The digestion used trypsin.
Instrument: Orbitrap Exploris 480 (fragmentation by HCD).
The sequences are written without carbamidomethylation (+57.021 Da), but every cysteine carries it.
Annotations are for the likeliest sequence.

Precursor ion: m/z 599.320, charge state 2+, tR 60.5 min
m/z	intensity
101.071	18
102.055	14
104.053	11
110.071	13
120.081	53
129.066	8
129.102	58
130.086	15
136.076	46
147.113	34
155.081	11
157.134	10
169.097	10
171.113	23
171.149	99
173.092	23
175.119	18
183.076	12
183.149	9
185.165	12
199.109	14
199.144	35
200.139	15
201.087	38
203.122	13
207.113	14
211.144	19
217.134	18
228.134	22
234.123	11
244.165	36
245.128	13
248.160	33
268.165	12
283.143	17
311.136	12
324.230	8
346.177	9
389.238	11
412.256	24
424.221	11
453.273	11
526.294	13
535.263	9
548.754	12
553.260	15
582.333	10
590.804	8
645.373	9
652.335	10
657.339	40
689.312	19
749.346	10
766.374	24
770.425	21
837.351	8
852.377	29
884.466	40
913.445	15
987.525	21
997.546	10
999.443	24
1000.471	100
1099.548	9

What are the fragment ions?
y1 at 147.113, y2 at 244.165, y4 at 412.256, y5 at 526.294, y6 at 657.339, y7 at 770.425, y8 at 884.466, y9 at 997.546, b2 at 201.087, y1-18 at 129.102, y1-17 at 130.086, b2-18 at 183.076, a1 at 102.055, a2 at 173.092, parent-17^2 at 590.804, internal NPA at 283.143, imm M at 104.053

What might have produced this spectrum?
1. EAINIMNPAPK, probability 0.99
Probable co-eluting peptide: TPFYYYDTK, charge 2, m/z 599.28; its peaks: b2 at 199.109, y2 at 248.160, b3 at 346.177, y5 at 689.312, y6 at 852.377, y7 at 999.443